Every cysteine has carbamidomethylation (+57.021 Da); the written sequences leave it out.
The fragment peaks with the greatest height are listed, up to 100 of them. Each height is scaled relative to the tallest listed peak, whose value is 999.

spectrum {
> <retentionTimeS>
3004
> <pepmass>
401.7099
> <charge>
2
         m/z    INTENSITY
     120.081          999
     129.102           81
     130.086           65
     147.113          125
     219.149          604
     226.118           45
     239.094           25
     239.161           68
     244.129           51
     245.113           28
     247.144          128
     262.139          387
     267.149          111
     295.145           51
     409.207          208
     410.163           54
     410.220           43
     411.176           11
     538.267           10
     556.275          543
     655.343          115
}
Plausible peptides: {"FVFFDK": "99%"}
Chemical formula: C42H55N7O9
Theoretical neutral mass: 801.4061 Da
Mass error: -1.1 ppm
Backbone bonds with an ion: 5 of 5
Source protein: Vacuolar protein sorting-associated protein 11 homolog (VPS11, Q9H270)
Protein's organism: Homo sapiens
Measured neutral mass: 801.405 Da
Order not shown by the fragments: none
Assigned peaks: immonium F at 120.081 | y1-H2O at 129.102 | y1-NH3 at 130.086 | y1 at 147.113 | a2 at 219.149 | y2-H2O at 244.129 | y2-NH3 at 245.113 | b2 at 247.144 | y2 at 262.139 | int. FF-CO at 267.149 | int. FF at 295.145 | y3 at 409.207 | y4-H2O at 538.267 | y4 at 556.275 | y5 at 655.343

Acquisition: The origin of the sample is Homo sapiens. The protease used was trypsin. MS/MS fragmentation: HCD.